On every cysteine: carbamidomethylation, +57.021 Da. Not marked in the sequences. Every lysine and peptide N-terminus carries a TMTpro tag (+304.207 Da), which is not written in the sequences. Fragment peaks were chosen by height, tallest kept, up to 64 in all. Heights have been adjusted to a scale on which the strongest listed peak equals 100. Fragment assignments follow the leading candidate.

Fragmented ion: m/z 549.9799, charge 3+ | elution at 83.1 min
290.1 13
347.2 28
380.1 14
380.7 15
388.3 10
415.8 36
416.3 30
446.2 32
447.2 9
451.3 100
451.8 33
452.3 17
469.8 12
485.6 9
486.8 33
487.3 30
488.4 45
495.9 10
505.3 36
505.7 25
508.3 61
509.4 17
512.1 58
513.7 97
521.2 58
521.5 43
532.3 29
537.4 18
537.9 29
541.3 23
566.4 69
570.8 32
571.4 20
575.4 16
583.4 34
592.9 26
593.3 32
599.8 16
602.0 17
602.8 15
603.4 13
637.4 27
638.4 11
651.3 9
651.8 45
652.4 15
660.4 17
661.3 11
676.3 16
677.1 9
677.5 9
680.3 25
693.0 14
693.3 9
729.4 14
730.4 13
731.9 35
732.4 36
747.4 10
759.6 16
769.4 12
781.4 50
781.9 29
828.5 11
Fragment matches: 290.1 [y2] | 347.2 [y3] | 446.2 [y4] | 447.2 [y4 isotope] | 451.3 [b6^2] | 486.8 [b7^2] | 537.4 [b8^2] | 575.4 [y5] | 602.0 [b9^2] | 651.8 [b10^2] | 660.4 [b3] | 676.3 [y6] | 747.4 [y7] | 759.6 [b4]
First choice: ELLVAAATEVGDR
Certainty: 0.90
Mods: only the fixed ones
Formula: C65[13C]7H123N17[15N]2O24
Theoretical neutral mass: 1646.9164 Da
Matched intensity: 22%
Bonds covered: 8 of 12
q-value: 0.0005
Protein match: Transcriptional regulator, TetR family (KY5_0171c, A0A291Q0G4)
Position in protein: 55-67
Measured neutral mass: 1646.918 Da

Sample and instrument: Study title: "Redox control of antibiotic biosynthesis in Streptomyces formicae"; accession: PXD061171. The sample was obtained from Streptomyces formicae. The sample: material: whole-cell biomass; medium: SFM agar; time: 5 days growth. Digestion was done with trypsin. Precursors were fragmented using CID; instrument: Orbitrap Eclipse. Fragments were measured at unit resolution, so match them within 0.5 m/z.